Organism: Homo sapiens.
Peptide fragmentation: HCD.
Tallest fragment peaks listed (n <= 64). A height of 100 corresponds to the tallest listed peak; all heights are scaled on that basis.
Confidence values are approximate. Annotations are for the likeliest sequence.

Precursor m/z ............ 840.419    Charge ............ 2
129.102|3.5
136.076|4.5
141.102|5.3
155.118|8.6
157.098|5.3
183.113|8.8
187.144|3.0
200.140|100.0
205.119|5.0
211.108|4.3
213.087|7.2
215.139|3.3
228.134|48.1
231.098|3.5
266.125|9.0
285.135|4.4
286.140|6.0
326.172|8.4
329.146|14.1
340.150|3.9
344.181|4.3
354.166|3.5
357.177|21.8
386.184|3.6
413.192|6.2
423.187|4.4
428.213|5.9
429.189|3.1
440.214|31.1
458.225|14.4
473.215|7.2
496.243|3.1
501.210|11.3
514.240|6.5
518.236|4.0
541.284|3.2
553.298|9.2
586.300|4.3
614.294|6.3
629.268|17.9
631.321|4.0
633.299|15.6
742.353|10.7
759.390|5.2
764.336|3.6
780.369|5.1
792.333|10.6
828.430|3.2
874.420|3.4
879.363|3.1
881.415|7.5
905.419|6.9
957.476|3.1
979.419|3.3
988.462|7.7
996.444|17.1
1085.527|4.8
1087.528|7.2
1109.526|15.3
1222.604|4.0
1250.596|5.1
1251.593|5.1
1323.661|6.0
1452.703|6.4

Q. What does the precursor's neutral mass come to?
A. 1678.823 Da, where the mass equals 2 times (m/z − 1.00728).

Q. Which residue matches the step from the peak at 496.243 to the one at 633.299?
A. A residue mass of 137.059, that of histidine (H), matches the observed gap of 137.056.

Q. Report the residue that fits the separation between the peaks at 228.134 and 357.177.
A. Between the peaks lies a gap of 129.043, matching glutamate (E), for which the residue mass is 129.043.

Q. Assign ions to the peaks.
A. 136.076: immonium Y, 187.144: TI-28 internal, 200.140: a2, 205.119: y2, 211.108: b2-17, 213.087: ET-18 internal, 215.139: TI internal, 228.134: b2, 231.098: ET internal, 266.125: HQ internal, 285.135: FH internal, 326.172: IET-18 internal, 340.150: b3-17, 344.181: IET internal, 357.177: b3, 386.184: TFH internal, 413.192: FHQ internal, 429.189: HQY internal, 440.214: b4-18, 458.225: b4, 496.243: y4, 501.210: N(+0.98)TFH internal, 514.240: TFHQ internal, 553.298: b5-18, 633.299: y5, 780.369: y6, 881.415: y7, 979.419: y8-17, 996.444: y8, 1109.526: y9, 1222.604: y10, 1323.661: y11, 1452.703: y12

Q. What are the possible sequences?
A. NIETIIN(+0.98)TFHQYSV (prob. 99%)

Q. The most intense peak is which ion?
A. m/z 200.140 is a2: the first 2 residues (NI), charge 1+, minus CO.